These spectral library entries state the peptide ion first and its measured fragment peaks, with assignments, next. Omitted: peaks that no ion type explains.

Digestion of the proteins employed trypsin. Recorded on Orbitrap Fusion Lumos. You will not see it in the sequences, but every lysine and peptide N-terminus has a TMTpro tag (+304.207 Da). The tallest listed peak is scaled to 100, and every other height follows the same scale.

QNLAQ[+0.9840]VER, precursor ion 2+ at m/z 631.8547
mz = 175.119 intensity = 100 id = y1
mz = 287.134 intensity = 10 id = y2-NH3
mz = 304.161 intensity = 8 id = y2
mz = 305.214 intensity = 14 id = intact tag
mz = 403.229 intensity = 79 id = y3
mz = 405.277 intensity = 15 id = a1
mz = 433.273 intensity = 40 id = b1
mz = 532.271 intensity = 16 id = y4
mz = 547.318 intensity = 54 id = b2
mz = 603.308 intensity = 15 id = y5
mz = 622.846 intensity = 18 id = precursor-H2O²⁺
mz = 623.342 intensity = 20 id = precursor-NH3²⁺
mz = 660.401 intensity = 33 id = b3
mz = 716.393 intensity = 24 id = y6
mz = 731.437 intensity = 44 id = b4
mz = 813.407 intensity = 19 id = y7-NH3
mz = 830.440 intensity = 30 id = y7
mz = 860.479 intensity = 94 id = b5
mz = 959.551 intensity = 31 id = b6
Certainty: firm

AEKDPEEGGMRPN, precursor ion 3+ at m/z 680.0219
mz = 213.086 intensity = 2 id = y2-NH3
mz = 230.113 intensity = 8 id = y2
mz = 305.215 intensity = 3 id = intact tag
mz = 348.256 intensity = 2 id = a1
mz = 376.251 intensity = 9 id = b1
mz = 469.302 intensity = 2 id = b3²⁺
mz = 477.303 intensity = 2 id = a2
mz = 505.293 intensity = 4 id = b2
mz = 517.253 intensity = 2 id = y4
mz = 526.815 intensity = 81 id = b4²⁺
mz = 548.336 intensity = 2 id = int KD
mz = 631.295 intensity = 15 id = y6
mz = 639.863 intensity = 7 id = b6²⁺
mz = 674.015 intensity = 5 id = precursor-H2O³⁺
mz = 674.345 intensity = 44 id = precursor-NH3³⁺
mz = 704.381 intensity = 4 id = b7²⁺
mz = 743.312 intensity = 3 id = y7-NH3
mz = 760.338 intensity = 11 id = y7
mz = 761.407 intensity = 4 id = b9²⁺
mz = 767.388 intensity = 2 id = y11²⁺
mz = 896.468 intensity = 5 id = b11-NH3²⁺
mz = 969.407 intensity = 32 id = y9-NH3
mz = 986.435 intensity = 100 id = y9
mz = 1101.454 intensity = 2 id = y10
Certainty: firm